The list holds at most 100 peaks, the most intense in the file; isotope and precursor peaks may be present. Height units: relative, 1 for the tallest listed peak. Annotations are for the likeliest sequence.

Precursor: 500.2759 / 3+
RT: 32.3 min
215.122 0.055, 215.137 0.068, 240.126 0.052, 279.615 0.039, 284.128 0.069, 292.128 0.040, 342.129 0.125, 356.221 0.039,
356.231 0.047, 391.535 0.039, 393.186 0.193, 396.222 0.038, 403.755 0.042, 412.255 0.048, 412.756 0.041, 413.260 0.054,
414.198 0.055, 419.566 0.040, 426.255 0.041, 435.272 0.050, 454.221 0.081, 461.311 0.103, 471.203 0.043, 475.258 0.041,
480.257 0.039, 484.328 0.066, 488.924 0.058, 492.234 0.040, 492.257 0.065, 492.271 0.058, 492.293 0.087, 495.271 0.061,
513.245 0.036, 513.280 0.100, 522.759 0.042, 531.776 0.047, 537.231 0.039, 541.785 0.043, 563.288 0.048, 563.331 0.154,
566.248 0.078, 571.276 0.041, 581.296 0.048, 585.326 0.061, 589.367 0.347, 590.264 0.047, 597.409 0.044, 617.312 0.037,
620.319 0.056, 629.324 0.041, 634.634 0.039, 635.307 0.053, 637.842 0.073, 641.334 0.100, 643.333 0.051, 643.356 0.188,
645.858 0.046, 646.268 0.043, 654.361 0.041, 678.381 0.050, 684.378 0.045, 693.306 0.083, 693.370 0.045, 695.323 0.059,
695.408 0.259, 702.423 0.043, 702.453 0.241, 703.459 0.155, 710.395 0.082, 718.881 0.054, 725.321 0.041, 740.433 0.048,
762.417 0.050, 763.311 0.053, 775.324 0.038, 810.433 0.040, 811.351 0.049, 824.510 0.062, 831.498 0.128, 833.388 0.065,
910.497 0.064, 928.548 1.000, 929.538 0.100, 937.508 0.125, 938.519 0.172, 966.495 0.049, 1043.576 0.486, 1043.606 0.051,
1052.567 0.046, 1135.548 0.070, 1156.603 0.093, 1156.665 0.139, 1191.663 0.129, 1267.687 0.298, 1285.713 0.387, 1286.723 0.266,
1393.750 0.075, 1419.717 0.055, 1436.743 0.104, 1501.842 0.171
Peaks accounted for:
- 461.311: y4
- 589.367: y5 +Q
- 702.453: y6 +I
- 831.498: y7 +E
- 928.548: y8 +P
- 1043.576: y9 +D
- 1156.665: y10 +I
- 1285.713: y11 +E
- 643.356: y11^2
- 571.276: b5
- 513.280: y9-H2O^2
- 1267.687: y11-H2O
- 684.378: y12-NH3^2
- 342.129: internal DPE
- 356.231: internal QKV
- 484.328: internal QKVK
- 695.408: internal PEIQKV
- 703.459: y6+i
- 1286.723: y11+i
Hits: {"NVEIDPEIQKVKS": 0.99}
Calculated monoisotopic mass: 1497.8039 Da | Mass error: +1.3 ppm | Matched intensity: 47% | Bond coverage: 8 of 12 | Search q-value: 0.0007 | Precursor neutral mass: 1497.806 Da | Order taken from the database: N1-V2, K10-S13

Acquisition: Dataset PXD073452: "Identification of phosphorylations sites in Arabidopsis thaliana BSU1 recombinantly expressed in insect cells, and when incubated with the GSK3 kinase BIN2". Sample species: Arabidopsis thaliana. Digested with chymotrypsin.